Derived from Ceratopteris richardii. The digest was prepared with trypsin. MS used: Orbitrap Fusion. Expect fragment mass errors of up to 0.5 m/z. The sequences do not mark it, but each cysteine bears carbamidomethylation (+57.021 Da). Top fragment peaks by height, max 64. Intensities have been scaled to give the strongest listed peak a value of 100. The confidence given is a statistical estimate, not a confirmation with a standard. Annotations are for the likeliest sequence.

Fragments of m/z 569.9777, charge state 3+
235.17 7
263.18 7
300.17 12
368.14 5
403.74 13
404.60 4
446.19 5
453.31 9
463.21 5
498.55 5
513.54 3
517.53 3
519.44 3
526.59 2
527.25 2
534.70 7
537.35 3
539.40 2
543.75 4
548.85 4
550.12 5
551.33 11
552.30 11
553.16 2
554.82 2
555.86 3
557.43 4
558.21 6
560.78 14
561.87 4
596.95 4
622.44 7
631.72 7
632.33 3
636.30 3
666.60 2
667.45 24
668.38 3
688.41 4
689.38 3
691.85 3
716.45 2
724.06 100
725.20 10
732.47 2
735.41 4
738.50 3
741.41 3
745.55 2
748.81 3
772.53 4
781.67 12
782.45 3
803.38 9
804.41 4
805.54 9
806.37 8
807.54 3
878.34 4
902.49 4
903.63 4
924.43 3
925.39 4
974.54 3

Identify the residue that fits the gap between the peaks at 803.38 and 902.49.
Here the gap is 99.11, a match for valine (V) with its residue mass of 99.07.

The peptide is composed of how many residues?
16 residues long.

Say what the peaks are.
m/z 446.19: y3 +WLK
m/z 688.41: y6 +NGA
m/z 803.38: y7 +D
m/z 902.49: y8 +V
m/z 735.41: b7
m/z 403.74: b8++ +A
m/z 453.31: b9++ +V
m/z 781.67: b15++
m/z 804.41: y7 isotope

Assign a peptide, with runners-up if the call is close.
HINGTVLAVDNGAWLK, very strong, 99%

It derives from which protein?
2,4-dienoyl-CoA reductase [(3E)-enoyl-CoA-producing] (KP509_22G041700, A0A8T2S7K7), residues 261 to 276.

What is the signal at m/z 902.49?
The peak at m/z 902.49 is y8: the last 8 residues (VDNGAWLK), charge 1+.

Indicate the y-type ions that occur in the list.
y3, y6, y7 and y8.